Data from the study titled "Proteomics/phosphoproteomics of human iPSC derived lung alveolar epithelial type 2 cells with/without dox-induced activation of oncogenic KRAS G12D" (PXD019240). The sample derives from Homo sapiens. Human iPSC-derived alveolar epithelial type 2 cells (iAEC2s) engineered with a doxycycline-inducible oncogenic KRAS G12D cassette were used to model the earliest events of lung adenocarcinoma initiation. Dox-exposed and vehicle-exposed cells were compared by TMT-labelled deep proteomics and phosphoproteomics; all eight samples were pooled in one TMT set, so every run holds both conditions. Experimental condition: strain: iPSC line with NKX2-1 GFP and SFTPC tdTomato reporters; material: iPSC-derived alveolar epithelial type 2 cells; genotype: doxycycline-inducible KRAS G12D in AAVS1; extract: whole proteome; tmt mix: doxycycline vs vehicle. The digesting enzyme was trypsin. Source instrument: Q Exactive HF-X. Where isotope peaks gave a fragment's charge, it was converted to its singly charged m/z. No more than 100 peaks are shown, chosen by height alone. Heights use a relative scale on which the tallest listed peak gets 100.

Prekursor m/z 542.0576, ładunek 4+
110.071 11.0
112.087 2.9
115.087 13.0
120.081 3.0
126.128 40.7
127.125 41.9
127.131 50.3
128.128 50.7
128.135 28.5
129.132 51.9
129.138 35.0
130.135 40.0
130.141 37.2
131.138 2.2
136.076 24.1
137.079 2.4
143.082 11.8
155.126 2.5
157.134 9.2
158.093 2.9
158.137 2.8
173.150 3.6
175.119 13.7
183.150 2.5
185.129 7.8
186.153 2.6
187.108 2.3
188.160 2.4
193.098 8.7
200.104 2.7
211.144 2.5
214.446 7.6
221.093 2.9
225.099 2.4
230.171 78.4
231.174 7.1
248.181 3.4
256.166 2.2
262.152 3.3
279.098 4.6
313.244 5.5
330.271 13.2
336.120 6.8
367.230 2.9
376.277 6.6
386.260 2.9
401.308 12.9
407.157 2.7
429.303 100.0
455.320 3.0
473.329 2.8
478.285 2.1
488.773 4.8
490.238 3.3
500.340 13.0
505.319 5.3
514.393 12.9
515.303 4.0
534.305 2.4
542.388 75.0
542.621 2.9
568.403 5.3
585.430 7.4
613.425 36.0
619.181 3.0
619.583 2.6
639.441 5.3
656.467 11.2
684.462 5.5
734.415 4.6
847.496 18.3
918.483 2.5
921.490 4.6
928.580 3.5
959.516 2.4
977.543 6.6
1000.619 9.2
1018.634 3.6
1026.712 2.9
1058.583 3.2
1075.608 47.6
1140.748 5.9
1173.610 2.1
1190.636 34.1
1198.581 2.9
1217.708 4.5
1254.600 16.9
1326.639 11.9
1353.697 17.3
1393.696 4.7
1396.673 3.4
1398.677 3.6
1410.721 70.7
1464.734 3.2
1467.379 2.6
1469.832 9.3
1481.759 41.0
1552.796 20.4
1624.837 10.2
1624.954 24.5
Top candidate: (+229.16)-KALAAAGYDVEK(+229.16)NNSR
Posterior probability: 98%
Next best: none close
Elemental formula: C88[13C]8H159N25[15N]2O29; Cleavages seen: 12 of 15
Peak assignments: b(2) 429.30; cleaved tag 230.17; y(10) 1410.72; tag reporter 129.13; tag reporter 128.13; tag reporter 127.13; y(7) 1075.61; tag reporter 127.13; y(11) 1481.76; tag reporter 126.13; tag reporter 130.14; tag reporter 130.14; b(4) 613.43; tag reporter 129.14; y(8) 1190.64; tag reporter 128.14; immonium Y 136.08; y(12) 1552.80; y(5) 847.50; y(9) 1353.70; y(1) 175.12; a(1) 330.27; AA-28 internal 115.09; a(3) 514.39; a(2) 401.31; AA internal 143.08; a(5) 656.47; AL-28 internal 157.13; GY-28 internal 193.10; AL internal 185.13; a(4) 585.43; cleaved tag iso1 231.17; GYD internal 336.12; b(5) 684.46; y(6)(2+) 488.77; y(10)-17 1393.70; YD internal 279.10; y(4) 490.24; y(2) 262.15; y(7)-17 1058.58; y(11)-17 1464.73; y(1)-17 158.09; GY internal 221.09; immonium R-17 112.09; AL-28 internal iso1 158.14; AGYD internal 407.16; AAG internal 200.10; y(6)-17 959.52; immonium Y iso1 137.08; tag reporter 131.14; ALA internal 256.17; y(8)-17 1173.61